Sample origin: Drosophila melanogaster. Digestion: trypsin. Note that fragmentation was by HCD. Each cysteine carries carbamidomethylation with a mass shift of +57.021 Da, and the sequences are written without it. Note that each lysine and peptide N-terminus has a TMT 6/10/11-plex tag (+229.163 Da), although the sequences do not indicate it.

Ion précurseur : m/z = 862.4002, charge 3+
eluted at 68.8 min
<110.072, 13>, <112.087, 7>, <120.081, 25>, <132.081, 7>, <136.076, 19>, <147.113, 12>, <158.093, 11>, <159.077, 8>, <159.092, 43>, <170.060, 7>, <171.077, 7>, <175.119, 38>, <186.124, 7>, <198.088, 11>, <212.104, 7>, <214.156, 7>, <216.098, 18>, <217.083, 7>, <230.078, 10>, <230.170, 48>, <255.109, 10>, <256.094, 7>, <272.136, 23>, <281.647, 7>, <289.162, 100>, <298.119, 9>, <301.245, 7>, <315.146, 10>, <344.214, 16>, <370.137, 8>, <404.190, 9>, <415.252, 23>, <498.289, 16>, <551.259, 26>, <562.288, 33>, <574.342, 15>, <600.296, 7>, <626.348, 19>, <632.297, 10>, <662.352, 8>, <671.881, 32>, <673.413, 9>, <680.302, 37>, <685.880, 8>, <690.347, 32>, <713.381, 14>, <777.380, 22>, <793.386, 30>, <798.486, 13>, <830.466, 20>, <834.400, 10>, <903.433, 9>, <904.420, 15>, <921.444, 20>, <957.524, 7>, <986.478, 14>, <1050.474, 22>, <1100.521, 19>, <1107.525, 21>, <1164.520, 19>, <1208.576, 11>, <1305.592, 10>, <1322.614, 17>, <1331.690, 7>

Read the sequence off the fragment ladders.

The precursor ion at m/z 862.4002 carries charge 3+, so its neutral mass is 2584.179 Da.

y ladder, read from the C-terminal end, beginning with water plus a proton (19.018):
y1 175.119: +156.101 = R
y2 289.162: +114.043 = N
y3 404.190: +115.028 = D
y4 551.259: +147.069 = F
y5 680.302: +129.043 = E
y6 793.386: +113.084 = L/I
y7 921.444: +128.058 = Q
y8 1107.525: +186.081 = W
y9 1208.576: +101.051 = T
y10 1322.614: +114.038 = N
The gap from the last y ion to the whole peptide (MH+) is 1262.57, which corresponds to an unresolved gap

The b series is read from the N-terminus and starts from a proton (1.007):
b1 344.214: +343.207 = N with the terminal +229.16
b2 415.252: +71.038 = A
b3 562.288: +147.036 = M(+15.99)
b4 690.347: +128.059 = Q
b5 777.380: +87.033 = S
b6 834.400: +57.020 = G
b8 1050.474: +216.074 = a gap that fits D + T, or E + S (order open)
b9 1164.520: +114.046 = N

The complement of y 1322.614 lies 99.06 from b 1164.520: V

These steps get as far as NAM[+15.9949]QSG[gap 216.074]NVNTWQLEFDNR, leaving the gaps open. Mass does not tell L from I, so L stands for either.

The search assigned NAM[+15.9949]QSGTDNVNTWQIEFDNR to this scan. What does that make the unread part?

- TD: calculated 216.075, observed 216.074
Peptide mass: 2584.182 Da (calculated).

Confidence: 99%
Peak labels: y1+ 175.12; y2+ 289.16; y3+ 404.19; y4+ 551.26; y5+ 680.30; y6+ 793.39; y7+ 921.44; y8+ 1107.53; y9+ 1208.58; y10+ 1322.61; b1+ 344.21; b2+ 415.25; b3+ 562.29; b4+ 690.35; b5+ 777.38; b6+ 834.40; b8+ 1050.47; b9+ 1164.52; y1-NH3+ 158.09; y2-NH3+ 272.14; y7-H2O+ 903.43; y7-NH3+ 904.42; y10-NH3+ 1305.59; b3-CH4SO+ 498.29; b4-CH4SO+ 626.35; b5-CH4SO+ 713.38; b8-CH4SO+ 986.48; b9-CH4SO+ 1100.52; a4+ 662.35; int(GT) 159.08; int(QS-H2O) 198.09; int(QS) 216.10; int(TD) 217.08; int(DN) 230.08; int(WQ) 315.15; imm(R-NH3) 112.09; imm(F) 120.08; imm(W) 159.09; cleaved tag 230.17